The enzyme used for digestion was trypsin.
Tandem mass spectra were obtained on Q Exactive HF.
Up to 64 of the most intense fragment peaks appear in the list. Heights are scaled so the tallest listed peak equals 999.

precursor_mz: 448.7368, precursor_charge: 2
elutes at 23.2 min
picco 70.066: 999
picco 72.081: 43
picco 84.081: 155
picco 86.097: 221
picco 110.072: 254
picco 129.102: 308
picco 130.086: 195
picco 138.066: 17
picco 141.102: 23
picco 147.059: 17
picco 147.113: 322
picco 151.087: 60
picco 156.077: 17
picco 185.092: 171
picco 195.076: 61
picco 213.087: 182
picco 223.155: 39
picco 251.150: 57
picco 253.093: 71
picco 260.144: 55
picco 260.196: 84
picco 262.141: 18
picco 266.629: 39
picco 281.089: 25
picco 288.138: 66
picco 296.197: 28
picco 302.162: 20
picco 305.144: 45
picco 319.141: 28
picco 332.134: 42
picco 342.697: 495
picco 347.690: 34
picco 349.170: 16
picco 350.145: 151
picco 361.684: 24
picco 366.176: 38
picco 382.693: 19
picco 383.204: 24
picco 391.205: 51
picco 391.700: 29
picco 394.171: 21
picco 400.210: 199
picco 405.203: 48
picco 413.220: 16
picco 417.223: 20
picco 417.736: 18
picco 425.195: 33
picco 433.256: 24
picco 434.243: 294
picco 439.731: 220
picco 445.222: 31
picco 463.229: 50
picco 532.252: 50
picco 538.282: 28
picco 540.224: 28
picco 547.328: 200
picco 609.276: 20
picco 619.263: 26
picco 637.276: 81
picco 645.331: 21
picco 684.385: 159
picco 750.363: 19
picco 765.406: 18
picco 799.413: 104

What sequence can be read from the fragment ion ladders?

The precursor sits at m/z 448.7368 with charge 2+, so the neutral mass is 895.459 Da.

Take water plus a proton (19.018) as the start and read the y series from the C-terminus:
y1 147.113: +128.095 = K
y2 260.196: +113.083 = L/I
y3 434.243: +174.047 = C(+71.04)
y4 547.328: +113.085 = L/I
y5 684.385: +137.057 = H
y6 799.413: +115.028 = D
Delta (MH+ - last y): 97.05 = P

In the b series, reading runs from the N-terminus and begins at a proton (1.007):
b2 213.087: +212.080 = a gap, perhaps D + P
b3 350.145: +137.058 = H
b4 463.229: +113.084 = L/I
b5 637.276: +174.047 = C(+71.04)
b6 750.363: +113.087 = L/I
Spacing between the final b ion and MH+ minus water: 128.09 = K

This spectrum was matched to PDHIC(pam)IK, which has a computed mass of 895.459 Da. Note that the steps do not separate L from I.

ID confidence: very strong
Peak annotations: immonium P = 70.066 | y5++ = 342.697 | y1 = 147.113 | y1-H2O = 129.102 | y3 = 434.243 | immonium H = 110.072 | immonium L/I = 86.097 | precursor-H2O++ = 439.731 | y4 = 547.328 | y6++ = 400.210 | y1-NH3 = 130.086 | b2 = 213.087 | a2 = 185.092 | y5 = 684.385 | immonium K-NH3 = 84.081 | b3 = 350.145 | y6 = 799.413 | y2 = 260.196 | b5 = 637.276 | internal DH = 253.093 | internal IC(pam) = 288.138 | b2-H2O = 195.076 | internal HI = 251.150 | internal IC(pam)-CO = 260.144 | y6-H2O++ = 391.205 | b4 = 463.229 | b3-H2O = 332.134 | internal HI-CO = 223.155 | internal DHI = 366.176 | internal HIC(pam) = 425.195 | b4-H2O = 445.222 | y6-NH3++ = 391.700 | b5++ = 319.141 | internal DHIC(pam) = 540.224 | internal HIC(pam)I = 538.282 | b5-H2O = 619.263 | a5 = 609.276 | b6 = 750.363